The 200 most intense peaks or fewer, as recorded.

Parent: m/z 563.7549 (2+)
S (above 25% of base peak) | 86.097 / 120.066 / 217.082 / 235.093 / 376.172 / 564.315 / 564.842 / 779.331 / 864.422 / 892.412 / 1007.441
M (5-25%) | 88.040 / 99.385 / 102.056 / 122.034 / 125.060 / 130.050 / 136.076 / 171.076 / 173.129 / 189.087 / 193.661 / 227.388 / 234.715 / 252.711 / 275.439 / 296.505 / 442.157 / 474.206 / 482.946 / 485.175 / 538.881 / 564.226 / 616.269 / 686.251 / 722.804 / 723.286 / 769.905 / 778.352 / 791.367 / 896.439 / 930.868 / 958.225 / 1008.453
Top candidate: SEQRDYIDT - secure
Modifications: none; Chemical formula: C46H71N13O20; Monoisotopic mass: 1125.4938 Da; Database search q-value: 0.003; Precursor neutral mass: 1125.495 Da; Order taken from the database: S1-E2, Q3-D5
Ions assigned: 120.066 y1, 235.093 y2, 217.082 b2, 616.269 b5, 779.331 b6, 892.412 b7, 1007.441 b8, 102.056 y1-H2O, 189.087 a2, 864.422 a7, 86.097 imm(L/I), 88.040 imm(D), 136.076 imm(Y), 1008.453 b8 isotope

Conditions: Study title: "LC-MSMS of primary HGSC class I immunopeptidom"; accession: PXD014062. Species: Homo sapiens. Sample conditions: material: ovarian tumor tissue; clinical group: high-grade serous ovarian carcinoma; extract: MHC class I immunoprecipitated peptides (W6/32). Data were acquired on peptides that had not been treated with a protease. Instrument | Q Exactive HF.